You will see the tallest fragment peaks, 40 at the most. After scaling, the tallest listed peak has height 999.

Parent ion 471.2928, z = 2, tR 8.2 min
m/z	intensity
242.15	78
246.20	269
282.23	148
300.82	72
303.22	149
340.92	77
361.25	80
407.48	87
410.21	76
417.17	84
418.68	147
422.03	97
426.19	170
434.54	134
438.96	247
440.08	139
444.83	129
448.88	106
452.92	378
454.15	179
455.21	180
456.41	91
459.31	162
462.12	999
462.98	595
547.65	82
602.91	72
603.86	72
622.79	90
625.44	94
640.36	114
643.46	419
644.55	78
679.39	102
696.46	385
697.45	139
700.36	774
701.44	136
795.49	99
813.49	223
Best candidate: unknown
Observed mass: 940.571 Da

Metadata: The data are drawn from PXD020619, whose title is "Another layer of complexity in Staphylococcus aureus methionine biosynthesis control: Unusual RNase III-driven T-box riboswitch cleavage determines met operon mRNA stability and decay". In terms of species, the sample is from Staphylococcus aureus subsp. aureus str. Newman. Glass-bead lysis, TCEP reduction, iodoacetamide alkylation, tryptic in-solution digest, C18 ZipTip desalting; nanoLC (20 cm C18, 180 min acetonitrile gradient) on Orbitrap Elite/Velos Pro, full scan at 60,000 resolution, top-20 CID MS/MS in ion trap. Experimental condition: strain: Newman; material: cells; medium: chemically defined medium without methionine; treatment: methionine addition after methionine deprivation; dose: 10 mM methionine; time: 240 min after methionine addition; method: Orbitrap Elite, label-free. Protease used: trypsin. Fragmentation used: CID. Fragment tolerance: 0.5 m/z.